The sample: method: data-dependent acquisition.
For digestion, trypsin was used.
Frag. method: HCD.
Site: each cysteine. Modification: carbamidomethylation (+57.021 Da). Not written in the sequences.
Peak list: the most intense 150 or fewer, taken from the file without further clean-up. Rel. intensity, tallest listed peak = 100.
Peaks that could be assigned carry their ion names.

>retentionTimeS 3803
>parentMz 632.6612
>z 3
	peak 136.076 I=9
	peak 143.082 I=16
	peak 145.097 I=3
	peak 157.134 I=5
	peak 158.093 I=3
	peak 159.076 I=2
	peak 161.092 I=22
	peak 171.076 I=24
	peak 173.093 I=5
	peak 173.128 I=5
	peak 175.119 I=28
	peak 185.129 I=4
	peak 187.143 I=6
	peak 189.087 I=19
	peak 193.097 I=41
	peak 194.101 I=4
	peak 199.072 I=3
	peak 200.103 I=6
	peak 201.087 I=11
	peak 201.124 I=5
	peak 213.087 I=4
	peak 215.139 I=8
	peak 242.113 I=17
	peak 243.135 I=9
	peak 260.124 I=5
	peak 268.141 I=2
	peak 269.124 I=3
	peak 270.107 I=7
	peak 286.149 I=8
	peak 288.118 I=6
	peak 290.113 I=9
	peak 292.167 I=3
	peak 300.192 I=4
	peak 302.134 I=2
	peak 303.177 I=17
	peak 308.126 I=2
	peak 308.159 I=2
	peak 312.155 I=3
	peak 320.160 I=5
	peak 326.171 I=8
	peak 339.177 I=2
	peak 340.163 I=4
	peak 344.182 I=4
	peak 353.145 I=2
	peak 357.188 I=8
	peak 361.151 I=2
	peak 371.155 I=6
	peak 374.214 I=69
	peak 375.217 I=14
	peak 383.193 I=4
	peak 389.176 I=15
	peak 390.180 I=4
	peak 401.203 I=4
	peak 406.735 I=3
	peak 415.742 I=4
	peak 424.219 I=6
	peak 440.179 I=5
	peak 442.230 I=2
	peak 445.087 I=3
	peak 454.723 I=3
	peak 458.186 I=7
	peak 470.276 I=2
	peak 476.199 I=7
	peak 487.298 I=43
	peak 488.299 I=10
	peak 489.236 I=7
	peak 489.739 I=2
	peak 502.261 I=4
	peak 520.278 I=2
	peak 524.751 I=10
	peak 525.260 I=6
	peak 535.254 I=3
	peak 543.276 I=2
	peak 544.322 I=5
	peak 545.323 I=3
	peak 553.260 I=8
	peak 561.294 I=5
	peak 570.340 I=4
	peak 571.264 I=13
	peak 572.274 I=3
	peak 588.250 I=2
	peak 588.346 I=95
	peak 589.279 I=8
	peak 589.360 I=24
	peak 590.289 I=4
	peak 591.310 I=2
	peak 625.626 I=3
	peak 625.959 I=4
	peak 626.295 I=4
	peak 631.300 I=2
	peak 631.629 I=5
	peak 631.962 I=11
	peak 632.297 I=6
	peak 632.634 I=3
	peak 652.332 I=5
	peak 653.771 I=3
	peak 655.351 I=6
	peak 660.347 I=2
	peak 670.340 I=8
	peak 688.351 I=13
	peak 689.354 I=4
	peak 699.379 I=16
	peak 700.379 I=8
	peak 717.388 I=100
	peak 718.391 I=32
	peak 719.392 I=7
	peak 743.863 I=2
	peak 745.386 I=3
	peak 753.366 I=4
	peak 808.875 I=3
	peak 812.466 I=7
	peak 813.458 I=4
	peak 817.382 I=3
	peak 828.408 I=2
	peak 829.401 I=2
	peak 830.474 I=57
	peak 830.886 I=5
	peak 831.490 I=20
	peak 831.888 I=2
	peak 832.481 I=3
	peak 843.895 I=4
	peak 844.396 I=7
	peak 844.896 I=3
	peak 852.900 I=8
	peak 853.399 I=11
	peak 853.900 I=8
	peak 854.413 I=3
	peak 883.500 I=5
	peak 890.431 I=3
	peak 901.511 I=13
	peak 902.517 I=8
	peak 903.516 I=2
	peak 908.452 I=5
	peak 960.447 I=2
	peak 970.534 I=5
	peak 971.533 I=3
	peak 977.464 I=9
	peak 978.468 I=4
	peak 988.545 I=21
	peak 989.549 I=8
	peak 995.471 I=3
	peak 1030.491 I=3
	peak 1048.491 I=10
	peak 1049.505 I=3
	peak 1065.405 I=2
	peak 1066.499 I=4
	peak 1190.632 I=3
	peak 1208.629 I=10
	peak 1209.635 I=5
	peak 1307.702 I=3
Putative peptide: unknown
Observed mass: 1894.962 Da